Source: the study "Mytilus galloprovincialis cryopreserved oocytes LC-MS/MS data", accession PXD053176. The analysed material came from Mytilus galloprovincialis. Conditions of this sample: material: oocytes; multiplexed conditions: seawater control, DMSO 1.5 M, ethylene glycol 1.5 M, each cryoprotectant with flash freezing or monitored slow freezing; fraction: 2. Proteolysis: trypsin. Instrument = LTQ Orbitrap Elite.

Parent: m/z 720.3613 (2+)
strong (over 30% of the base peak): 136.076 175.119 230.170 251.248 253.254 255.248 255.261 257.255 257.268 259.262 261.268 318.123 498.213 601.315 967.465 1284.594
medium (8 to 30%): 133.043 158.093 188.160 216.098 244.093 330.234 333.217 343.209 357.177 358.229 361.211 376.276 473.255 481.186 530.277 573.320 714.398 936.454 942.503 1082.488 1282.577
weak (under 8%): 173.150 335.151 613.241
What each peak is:
230.170: tag ion
498.213: y3
601.315: b4
136.076: Y immonium
967.465: y8
175.119: y1
318.123: y2-NH3
714.398: b5
244.093: N[+0.9840]GA internal
942.503: b7
473.255: b2
530.277: b3
358.229: b1
1082.488: y9
573.320: a4
330.234: a1
357.177: N[+0.9840]GAI internal
481.186: y3-NH3
158.093: y1-NH3
133.043: C(cam) immonium
335.151: y2
613.241: y4
Candidate: [+229.1629]-QN[+0.9840]GAILDYC[+57.0215]R
Estimated confidence: 0.99
Modifications: a TMT 6/10/11-plex tag on the N-terminus, deamidation on N2 and carbamidomethylation on C9
Molecular formula: C58[13C]4H99N16[15N]O20S
Calculated monoisotopic mass: 1438.7078 Da
Precursor error: +0.2 ppm
Share of listed intensity explained: 45%
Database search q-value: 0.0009
Protein match: ER membrane protein complex subunit 6 (MGAL_10B041066, A0A8B6BG78)
Residues: 30-39
Protein's organism: Mytilus galloprovincialis
Order not fixed by the main ion series: none